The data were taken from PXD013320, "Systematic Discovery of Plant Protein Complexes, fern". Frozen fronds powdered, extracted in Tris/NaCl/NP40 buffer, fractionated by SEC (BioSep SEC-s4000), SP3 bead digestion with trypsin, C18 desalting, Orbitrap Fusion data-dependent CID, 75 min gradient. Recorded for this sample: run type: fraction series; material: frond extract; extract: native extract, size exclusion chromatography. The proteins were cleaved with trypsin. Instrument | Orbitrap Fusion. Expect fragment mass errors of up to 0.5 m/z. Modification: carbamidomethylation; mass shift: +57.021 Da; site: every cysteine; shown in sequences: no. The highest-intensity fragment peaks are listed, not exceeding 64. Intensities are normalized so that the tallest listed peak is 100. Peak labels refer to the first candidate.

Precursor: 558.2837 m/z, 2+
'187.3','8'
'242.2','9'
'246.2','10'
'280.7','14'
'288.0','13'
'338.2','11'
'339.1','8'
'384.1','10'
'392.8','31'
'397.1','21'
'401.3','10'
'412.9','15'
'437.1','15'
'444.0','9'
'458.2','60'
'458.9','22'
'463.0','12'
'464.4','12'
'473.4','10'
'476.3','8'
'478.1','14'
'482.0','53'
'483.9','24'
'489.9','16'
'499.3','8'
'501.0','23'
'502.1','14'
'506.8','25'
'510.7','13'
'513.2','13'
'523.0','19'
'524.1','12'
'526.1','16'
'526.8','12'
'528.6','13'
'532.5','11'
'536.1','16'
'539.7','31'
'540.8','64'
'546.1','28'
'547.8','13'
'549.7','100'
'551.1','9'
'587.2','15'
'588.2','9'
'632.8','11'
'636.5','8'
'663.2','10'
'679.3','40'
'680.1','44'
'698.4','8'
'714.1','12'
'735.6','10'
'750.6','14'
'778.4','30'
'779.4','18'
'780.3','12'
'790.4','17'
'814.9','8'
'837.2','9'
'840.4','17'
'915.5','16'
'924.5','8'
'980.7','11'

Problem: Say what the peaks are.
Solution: y(5) at 679.3, y(6) at 778.4, y(7) at 915.5, y(7)++ at 458.2, b(3) at 338.2, b(4) at 437.1, b(5) at 551.1, b(6) at 680.1, b(6)-NH3 at 663.2, precursor-H2O++ at 549.7, y(6) 13C at 779.4

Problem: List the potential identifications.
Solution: TVHVNENFR
Estimated probability: 98%

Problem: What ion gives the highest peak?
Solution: At m/z 549.7: precursor-H2O++, corresponding to the whole peptide after loss of water.

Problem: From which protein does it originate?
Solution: Thylakoid lumenal protein TL20.3, chloroplastic (KP509_20G040100, A0A8T2SHX8), residues 133 to 141.